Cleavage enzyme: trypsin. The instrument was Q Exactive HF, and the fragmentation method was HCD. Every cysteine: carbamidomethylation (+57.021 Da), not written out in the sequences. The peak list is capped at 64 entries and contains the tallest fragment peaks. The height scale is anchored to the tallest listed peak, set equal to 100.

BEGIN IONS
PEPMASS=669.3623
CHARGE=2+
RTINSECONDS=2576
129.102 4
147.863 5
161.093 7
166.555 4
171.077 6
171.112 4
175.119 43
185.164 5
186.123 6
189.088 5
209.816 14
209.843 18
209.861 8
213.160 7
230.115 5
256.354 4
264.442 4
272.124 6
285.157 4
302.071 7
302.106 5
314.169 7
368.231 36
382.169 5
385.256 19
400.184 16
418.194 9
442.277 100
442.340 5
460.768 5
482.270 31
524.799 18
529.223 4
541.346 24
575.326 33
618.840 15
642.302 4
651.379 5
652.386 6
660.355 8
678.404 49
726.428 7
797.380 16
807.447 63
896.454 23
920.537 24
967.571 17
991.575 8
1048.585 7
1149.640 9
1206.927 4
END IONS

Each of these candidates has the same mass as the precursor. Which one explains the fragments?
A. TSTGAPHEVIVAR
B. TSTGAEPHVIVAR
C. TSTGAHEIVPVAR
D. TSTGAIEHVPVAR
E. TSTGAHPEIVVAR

Choice D (TSTGAIEHVPVAR). Matches among the b and y ions: 11 for A, 11 for B, 15 for C, 17 for D and 11 for E.

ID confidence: 99%
Fragment matches: 442.277 = y4, 807.447 = y7, 678.404 = y6, 175.119 = y1, 575.326 = y11++, 920.537 = y8, 541.346 = y5, 896.454 = b9, 524.799 = y10++, 797.380 = b8, 400.184 = b5-H2O, 618.840 = y12++, 418.194 = b5, 1149.640 = y11, 991.575 = y9, 660.355 = precursor-H2O++, 161.093 = a2, 1048.585 = y10, 314.169 = int(AIE), 272.124 = b3-H2O, 171.077 = b2-H2O, 460.768 = y8++, 189.088 = b2, 230.115 = int(TGA), 642.302 = b7-H2O, 171.112 = int(VA)